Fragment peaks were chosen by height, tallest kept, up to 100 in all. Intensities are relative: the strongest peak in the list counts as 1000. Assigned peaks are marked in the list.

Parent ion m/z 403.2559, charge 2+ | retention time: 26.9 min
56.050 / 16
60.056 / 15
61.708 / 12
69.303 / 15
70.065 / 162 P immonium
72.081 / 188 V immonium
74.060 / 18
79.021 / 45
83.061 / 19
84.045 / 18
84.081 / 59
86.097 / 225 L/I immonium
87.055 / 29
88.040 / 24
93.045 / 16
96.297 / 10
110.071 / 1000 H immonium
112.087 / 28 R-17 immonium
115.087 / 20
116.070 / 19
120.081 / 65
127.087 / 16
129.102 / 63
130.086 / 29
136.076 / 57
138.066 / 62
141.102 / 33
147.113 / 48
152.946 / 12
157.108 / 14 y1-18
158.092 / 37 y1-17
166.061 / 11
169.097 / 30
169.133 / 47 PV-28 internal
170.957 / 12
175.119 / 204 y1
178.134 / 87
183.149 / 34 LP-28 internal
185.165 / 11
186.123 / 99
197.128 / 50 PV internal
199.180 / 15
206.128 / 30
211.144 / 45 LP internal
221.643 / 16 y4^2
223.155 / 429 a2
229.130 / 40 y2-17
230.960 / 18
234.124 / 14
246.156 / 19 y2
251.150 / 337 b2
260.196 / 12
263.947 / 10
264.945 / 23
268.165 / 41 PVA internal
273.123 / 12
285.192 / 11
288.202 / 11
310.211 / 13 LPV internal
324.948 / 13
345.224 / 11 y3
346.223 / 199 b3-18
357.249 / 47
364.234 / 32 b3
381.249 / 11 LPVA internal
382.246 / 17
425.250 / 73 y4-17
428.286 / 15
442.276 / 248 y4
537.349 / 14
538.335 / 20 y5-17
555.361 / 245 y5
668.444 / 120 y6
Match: HLLPVAR (99%)
Modifications: none | Molecular formula: C37H64N12O8 | Calculated monoisotopic mass: 804.4970 Da | Precursor error: +0.3 ppm | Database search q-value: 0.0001 | Source protein: N-acetyl-D-glucosamine kinase (nagK, Q8X8E1) | Protein positions: 272-278 | Neutral mass: 804.497 Da | Stretches of unproven order: none

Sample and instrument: Organism(s): Escherichia coli. Digestion was done with trypsin. For these measurements the instrument was Q Exactive and fragmentation was done by HCD.